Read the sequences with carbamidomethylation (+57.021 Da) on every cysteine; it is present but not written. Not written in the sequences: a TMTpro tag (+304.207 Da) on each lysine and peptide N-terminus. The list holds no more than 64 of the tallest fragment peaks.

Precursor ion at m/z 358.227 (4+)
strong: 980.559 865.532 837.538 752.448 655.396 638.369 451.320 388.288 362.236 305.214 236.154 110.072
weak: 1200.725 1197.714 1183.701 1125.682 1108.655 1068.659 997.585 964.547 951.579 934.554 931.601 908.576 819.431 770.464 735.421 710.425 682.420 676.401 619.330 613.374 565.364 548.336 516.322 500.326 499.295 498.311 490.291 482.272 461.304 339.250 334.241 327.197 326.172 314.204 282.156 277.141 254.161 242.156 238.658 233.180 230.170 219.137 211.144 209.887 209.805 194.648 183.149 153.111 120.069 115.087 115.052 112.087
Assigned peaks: 451.320 = y1, 565.364 = y2, 931.601 = y5, 1068.659 = y6, 362.236 = b1, 499.295 = b2, 655.396 = b3, 219.137 = b3(3+), 752.448 = b4, 865.532 = b5, 490.291 = b6(2+), 327.197 = b6(3+), 548.336 = y2-NH3, 638.369 = b3-NH3, 735.421 = b4-NH3, 334.241 = a1, 837.538 = a5, 110.072 = imm. H, 112.087 = imm. R-NH3, 305.214 = cleaved tag
ID: GHRPLNK, near certain
Modified residues: only the fixed ones | Bond coverage: 6 of 6 | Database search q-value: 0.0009 | Source protein: Fibrinogen beta chain (FGB, A0A9F2RBZ6) | Residues: 51-57 | Measured neutral mass: 1428.879 Da

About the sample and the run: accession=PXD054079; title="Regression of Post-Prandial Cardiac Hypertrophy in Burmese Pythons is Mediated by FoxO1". In terms of species, the sample is from Python bivittatus. Experimental condition: material: heart ventricle tissue; mixed: pooled feeding timepoints (TMT multiplex). Enzymatic digestion was performed using trypsin. Run on Q Exactive HF-X. Charge deconvolution was applied to those fragments whose charge was readable.